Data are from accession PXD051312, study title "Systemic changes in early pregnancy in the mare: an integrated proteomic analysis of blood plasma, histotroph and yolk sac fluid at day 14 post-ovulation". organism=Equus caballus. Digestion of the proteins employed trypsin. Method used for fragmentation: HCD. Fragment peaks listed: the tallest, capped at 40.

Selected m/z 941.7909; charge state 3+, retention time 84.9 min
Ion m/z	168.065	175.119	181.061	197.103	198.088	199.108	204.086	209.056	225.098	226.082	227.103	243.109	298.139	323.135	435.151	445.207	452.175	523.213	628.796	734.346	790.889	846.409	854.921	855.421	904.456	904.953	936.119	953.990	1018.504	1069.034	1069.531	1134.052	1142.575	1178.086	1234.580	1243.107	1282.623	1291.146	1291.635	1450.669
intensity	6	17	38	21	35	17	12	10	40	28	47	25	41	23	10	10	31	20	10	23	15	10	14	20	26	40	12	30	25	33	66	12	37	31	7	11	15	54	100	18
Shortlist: {"QNPEAFTEVVQLPNHFSNRYYNR": "firm, 99%"}
Formula: C126H183N37O38
Calculated mass: 2822.3525 Da
Error: -0.6 ppm
Intensity explained: 76%
Cleavages seen: 12 of 22
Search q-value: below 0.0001
From protein: Stanniocalcin-1 (STC1, A0A9L0SBT2)
Observed mass: 2822.351 Da
Stretches of unproven order: Q1-N2, P3-E4, P13-N14, H15-N22
Assigned peaks: 175.119 -> y1+, 199.108 -> PE-CO internal, 225.098 -> b2-H2O+, 226.082 -> b2-NH3+, 227.103 -> PE internal, 243.109 -> b2+, 298.139 -> PEA internal, 323.135 -> b3-NH3+, 445.207 -> PEAF internal, 452.175 -> b4-NH3+, 523.213 -> b5-NH3+, 628.796 -> y9++, 734.346 -> y11++, 790.889 -> y12++, 846.409 -> y13-NH3++, 854.921 -> y13++, 855.421 -> y13++ 13C, 904.456 -> y14++, 904.953 -> y14++ 13C, 936.119 -> precursor-NH3+++, 953.990 -> y15++, 1018.504 -> y16++, 1069.034 -> y17++, 1069.531 -> y17++ 13C, 1134.052 -> y18-NH3++, 1142.575 -> y18++, 1178.086 -> y19++, 1282.623 -> y21-NH3++, 1291.146 -> y21++, 1450.669 -> y11-NH3+